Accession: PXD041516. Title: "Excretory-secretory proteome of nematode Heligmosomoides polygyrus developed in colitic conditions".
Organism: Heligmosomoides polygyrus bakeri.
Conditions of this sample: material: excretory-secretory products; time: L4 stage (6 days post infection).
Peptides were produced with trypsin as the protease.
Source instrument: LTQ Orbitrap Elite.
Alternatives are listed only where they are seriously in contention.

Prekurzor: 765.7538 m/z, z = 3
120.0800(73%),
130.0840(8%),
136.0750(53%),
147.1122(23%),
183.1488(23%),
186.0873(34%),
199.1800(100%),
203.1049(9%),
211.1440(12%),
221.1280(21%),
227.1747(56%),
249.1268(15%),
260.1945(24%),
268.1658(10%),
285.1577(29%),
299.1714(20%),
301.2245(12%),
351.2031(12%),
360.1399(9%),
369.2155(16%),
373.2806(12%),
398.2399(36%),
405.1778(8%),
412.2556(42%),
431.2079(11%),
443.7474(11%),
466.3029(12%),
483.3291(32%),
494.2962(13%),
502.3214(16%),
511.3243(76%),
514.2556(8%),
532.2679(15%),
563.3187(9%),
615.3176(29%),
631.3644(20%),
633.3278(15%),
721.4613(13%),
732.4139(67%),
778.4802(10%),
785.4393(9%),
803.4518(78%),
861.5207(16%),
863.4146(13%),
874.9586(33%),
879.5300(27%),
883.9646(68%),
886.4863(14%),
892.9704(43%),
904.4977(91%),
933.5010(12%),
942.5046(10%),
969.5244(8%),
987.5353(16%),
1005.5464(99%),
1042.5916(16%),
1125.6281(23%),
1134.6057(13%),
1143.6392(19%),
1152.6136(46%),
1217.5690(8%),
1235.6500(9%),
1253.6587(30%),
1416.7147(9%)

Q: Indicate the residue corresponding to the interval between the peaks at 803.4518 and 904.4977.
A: The residue mass of threonine (T) is 101.0477, which matches the gap of 101.0459.

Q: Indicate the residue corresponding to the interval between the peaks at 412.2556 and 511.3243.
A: The peaks are 99.0687 apart, matching valine (V) with residue mass 99.0684.

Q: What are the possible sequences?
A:
  LIGQVPIGTYTFTTATQ[Deamidated]EIIK | 0.99

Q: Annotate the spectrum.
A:
* 120.0800 = imm. F
* 130.0840 = y1-NH3
* 136.0750 = imm. Y
* 147.1122 = y1
* 183.1488 = int. PI-CO
* 186.0873 = int. GQ
* 199.1800 = a2
* 211.1440 = int. PI
* 227.1747 = b2
* 260.1945 = y2
* 268.1658 = int. PIG
* 285.1577 = int. GQV
* 299.1714 = int. IGQ
* 360.1399 = int. TQ[Deamidated]E
* 369.2155 = int. PIGT
* 373.2806 = y3
* 398.2399 = int. IGQV
* 412.2556 = b4
* 443.7474 = y8-H2O++
* 483.3291 = a5
* 494.2962 = b5-NH3
* 502.3214 = y4
* 511.3243 = b5
* 631.3644 = y5
* 633.3278 = int. PIGTYT
* 721.4613 = b7
* 732.4139 = y6
* 778.4802 = b8
* 785.4393 = y7-H2O
* 803.4518 = y7
* 861.5207 = b9-H2O
* 879.5300 = b9
* 883.9646 = y16-H2O++
* 886.4863 = y8-H2O
* 892.9704 = y16++
* 904.4977 = y8
* 933.5010 = y17-H2O++
* 942.5046 = y17++
* 987.5353 = y9-H2O
* 1005.5464 = y9
* 1042.5916 = b10
* 1125.6281 = b11-H2O
* 1134.6057 = y10-H2O
* 1143.6392 = b11
* 1152.6136 = y10
* 1235.6500 = y11-H2O
* 1253.6587 = y11
* 1416.7147 = y12

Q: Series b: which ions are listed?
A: b2, b4, b5, b7, b8, b9, b10 and b11.